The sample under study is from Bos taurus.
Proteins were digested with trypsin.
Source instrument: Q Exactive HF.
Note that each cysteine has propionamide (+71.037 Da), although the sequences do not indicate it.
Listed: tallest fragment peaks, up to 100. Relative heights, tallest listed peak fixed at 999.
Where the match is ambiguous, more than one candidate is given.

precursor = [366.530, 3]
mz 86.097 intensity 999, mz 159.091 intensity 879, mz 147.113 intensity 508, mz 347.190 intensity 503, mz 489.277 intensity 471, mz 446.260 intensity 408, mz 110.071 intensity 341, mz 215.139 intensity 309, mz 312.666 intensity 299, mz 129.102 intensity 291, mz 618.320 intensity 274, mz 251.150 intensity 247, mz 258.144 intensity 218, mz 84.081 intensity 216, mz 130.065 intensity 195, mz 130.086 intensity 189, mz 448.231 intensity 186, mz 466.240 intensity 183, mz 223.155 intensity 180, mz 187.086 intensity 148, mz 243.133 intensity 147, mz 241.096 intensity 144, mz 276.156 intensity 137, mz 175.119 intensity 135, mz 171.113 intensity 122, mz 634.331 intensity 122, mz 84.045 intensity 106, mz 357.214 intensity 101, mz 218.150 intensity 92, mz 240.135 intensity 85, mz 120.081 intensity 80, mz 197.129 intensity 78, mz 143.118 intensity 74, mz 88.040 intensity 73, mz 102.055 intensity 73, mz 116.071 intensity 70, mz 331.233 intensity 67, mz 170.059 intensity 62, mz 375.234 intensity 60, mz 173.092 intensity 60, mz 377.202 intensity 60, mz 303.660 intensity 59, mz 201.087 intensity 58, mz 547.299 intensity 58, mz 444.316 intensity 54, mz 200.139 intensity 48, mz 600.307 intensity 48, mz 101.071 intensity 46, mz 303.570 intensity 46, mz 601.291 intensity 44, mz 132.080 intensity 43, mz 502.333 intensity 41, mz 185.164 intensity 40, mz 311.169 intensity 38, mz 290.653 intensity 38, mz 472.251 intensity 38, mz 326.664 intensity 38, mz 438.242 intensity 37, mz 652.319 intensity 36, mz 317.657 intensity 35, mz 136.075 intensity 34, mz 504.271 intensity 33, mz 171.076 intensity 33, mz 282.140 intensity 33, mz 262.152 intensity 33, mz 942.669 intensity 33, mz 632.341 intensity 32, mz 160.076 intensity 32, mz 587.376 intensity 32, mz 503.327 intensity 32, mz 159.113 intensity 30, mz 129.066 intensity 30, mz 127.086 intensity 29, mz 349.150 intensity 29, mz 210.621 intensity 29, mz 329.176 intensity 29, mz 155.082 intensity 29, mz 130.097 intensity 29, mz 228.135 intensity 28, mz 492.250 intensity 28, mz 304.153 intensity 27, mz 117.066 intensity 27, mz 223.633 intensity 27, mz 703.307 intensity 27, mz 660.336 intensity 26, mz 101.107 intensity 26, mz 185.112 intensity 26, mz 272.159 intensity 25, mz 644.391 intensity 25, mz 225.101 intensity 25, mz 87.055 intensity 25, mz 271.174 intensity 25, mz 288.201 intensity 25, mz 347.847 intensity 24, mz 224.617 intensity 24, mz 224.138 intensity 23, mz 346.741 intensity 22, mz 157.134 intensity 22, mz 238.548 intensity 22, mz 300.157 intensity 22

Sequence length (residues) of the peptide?
It contains 9 residues.

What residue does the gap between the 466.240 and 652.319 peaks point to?
That is a gap of 186.079, so it matches tryptophan (W) (residue mass 186.079).

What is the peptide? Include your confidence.
HINTWVAEK [very high]

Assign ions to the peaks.
m/z 84.05: imm E-18
m/z 84.08: imm K-17
m/z 86.10: imm L/I
m/z 87.06: imm N
m/z 101.11: imm K
m/z 102.06: imm E
m/z 110.07: imm H
m/z 129.10: y1-18
m/z 130.09: y1-17
m/z 143.12: internal-VA-28
m/z 147.11: y1
m/z 159.09: imm W
m/z 171.11: internal-VA
m/z 173.09: internal-AE-28
m/z 200.14: internal-IN-28
m/z 201.09: internal-AE
m/z 223.16: a2
m/z 223.63: y4^2
m/z 224.62: b4-18^2
m/z 228.14: internal-IN
m/z 251.15: b2
m/z 258.14: y2-18
m/z 276.16: y2
m/z 300.16: internal-VAE
m/z 317.66: b5-18^2
m/z 326.66: b5^2
m/z 347.19: y3
m/z 438.24: a4
m/z 446.26: y4
m/z 448.23: b4-18
m/z 466.24: b4
m/z 472.25: y8-17^2
m/z 632.34: y5
m/z 652.32: b5

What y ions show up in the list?
y1, y2, y3, y4 and y5.

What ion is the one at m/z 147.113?
The peak at m/z 147.113 is the ion y1, which here means the last residue (K), charge 1+.

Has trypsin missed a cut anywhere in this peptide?
There are none.

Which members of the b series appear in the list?
b2, b4 and b5.